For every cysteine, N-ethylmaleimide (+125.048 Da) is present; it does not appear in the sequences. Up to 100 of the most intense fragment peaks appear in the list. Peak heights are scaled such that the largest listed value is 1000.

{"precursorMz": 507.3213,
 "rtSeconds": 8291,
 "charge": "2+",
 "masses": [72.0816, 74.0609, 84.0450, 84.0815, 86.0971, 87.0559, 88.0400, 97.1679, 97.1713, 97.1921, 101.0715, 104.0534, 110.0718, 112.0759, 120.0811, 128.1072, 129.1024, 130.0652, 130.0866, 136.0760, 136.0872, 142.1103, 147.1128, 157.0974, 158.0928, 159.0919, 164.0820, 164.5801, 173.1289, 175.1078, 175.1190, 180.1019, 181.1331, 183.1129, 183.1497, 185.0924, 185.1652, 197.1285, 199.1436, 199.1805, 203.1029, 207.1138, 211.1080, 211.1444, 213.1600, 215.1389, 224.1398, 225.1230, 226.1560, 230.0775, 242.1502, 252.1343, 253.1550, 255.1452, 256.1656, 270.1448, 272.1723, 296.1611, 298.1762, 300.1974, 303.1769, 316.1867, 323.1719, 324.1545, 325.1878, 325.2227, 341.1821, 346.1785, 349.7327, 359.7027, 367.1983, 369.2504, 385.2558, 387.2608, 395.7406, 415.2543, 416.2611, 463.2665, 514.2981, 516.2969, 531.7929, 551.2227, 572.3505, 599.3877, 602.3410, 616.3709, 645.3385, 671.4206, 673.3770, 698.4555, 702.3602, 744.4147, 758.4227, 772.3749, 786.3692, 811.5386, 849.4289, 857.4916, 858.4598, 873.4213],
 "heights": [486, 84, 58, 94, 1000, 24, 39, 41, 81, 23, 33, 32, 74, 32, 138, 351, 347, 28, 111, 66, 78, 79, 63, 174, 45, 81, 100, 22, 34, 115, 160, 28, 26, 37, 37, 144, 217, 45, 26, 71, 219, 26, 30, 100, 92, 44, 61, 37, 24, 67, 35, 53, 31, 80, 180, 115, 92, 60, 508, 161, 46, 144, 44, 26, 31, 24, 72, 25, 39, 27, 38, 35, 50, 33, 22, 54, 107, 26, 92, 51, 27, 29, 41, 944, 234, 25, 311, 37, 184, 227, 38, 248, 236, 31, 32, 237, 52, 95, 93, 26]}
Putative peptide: TTLVPTLIR (0.90)
Mods: none
Formula: C46H84N12O13
Monoisotopic mass: 1012.6281 Da
Cleavages seen: 4 of 8
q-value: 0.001
Measured neutral mass: 1012.628 Da
Peaks accounted for: y1 +R at 175.12, y5 at 599.39, y5++ at 300.20, y6 +V at 698.46, y6++ at 349.73, y7 +L at 811.54, b2 +TT at 203.10, b3 +L at 316.19, b4 +V at 415.25, y1-NH3 at 158.09, b2-H2O at 185.09, b3-H2O at 298.18, a1 at 74.06, a2 at 175.11, a4 at 387.26, int LV-CO at 185.17, int VP at 197.13, int LV at 213.16, int TL at 215.14, imm. V at 72.08, imm. L/I at 86.10

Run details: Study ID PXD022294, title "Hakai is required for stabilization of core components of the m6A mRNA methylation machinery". The biological material was derived from Drosophila melanogaster. Conditions of this sample: strain: S2R+; material: cells; genotype: control knockdown (lacZ dsRNA). Protein digestion was performed with trypsin. Fragmentation by HCD; spectra measured on Q Exactive Plus.